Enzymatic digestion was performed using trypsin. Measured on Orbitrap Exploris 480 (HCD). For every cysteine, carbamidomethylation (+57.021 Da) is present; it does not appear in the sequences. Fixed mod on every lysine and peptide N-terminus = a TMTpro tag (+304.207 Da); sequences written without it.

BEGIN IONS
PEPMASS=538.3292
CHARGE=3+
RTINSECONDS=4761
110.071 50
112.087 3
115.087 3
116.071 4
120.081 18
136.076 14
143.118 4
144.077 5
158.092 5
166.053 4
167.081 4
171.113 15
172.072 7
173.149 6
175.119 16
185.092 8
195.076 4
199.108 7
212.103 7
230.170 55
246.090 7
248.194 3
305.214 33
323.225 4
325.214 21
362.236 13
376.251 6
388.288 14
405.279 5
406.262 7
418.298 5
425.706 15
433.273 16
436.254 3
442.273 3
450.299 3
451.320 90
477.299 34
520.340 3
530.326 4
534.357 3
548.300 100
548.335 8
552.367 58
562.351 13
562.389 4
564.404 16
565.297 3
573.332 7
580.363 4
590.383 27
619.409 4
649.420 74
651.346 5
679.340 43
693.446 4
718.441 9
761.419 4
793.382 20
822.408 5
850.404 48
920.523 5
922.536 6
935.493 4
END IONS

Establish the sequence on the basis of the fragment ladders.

The 3+ precursor ion, m/z 538.3292, has neutral mass 1611.966 Da.

From the C-terminus, the y series, with water plus one proton (19.018) as its origin:
y1 451.320: +432.302 = K(+304.21)
y2 564.404: +113.084 = L/I
y3 693.446: +129.042 = E
From the last y ion to the whole peptide (MH+): 919.53 = an unassigned stretch

Beginning at a proton (1.007), read the b ions from the N-terminus:
b1 406.262: +405.255 = T with the terminal +304.21
b2 477.299: +71.037 = A
b3 590.383: +113.084 = L/I
b4 718.441: +128.058 = Q

Between the cleavages of b 718.441 and y 693.446, by the precursor mass: 202.09 = perhaps A + M, or T + T (order unknown)

Result: TALQ<gap 202.09>ELK, incomplete where a mass is shown. Leu and Ile weigh the same, so both are written L.

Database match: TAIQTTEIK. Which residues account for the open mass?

TT accounts for the 202.09 gap (calc. 202.095).
The peptide's calculated mass is 1611.969 Da.

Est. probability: 0.99
Matched peaks: 305.21 [cleaved tag], 406.26 [b1+], 451.32 [y1+], 477.30 [b2+], 562.39 [a3+], 564.40 [y2+], 590.38 [b3+], 693.45 [y3+], 718.44 [b4+]